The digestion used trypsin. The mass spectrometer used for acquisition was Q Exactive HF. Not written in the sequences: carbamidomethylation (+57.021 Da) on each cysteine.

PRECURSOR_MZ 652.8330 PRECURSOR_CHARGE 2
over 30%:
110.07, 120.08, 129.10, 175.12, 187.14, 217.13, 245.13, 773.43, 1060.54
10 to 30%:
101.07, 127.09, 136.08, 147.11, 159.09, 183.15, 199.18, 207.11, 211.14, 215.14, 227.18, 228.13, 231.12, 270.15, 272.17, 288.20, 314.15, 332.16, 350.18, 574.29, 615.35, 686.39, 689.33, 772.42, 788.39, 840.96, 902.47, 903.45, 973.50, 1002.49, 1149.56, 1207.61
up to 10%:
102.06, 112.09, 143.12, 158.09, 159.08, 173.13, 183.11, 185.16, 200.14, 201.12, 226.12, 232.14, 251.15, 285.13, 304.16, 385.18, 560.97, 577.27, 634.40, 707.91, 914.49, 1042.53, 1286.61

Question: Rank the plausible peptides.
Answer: PFSAESAAQQLR
Assignment confidence: secure
Other possibilities: -

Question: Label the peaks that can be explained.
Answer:
a2 217.13
y10 1060.54
y1 175.12
Imm-F 120.08
y7 773.43
b2 245.13
y8 902.47
y11 1207.61
y9 973.50
b3 332.16
Imm-Q 101.07
y5 615.35
y6 686.39
b3-18 314.15
y2 288.20
Imm-E 102.06
Imm-R-17 112.09
SA internal 159.08
y1-17 158.09
a3 304.16
b4-18 385.18
y10-18 1042.53

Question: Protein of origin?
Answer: Annexin (DPMN_055249, A0A9D4HQH4), residues 14 to 25.

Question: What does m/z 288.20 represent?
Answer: m/z 288.20, ion y2, the last 2 residues (LR), charge 1+.

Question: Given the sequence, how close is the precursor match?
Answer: Using the theoretical m/z of 652.8333, one obtains an error of -0.5 ppm.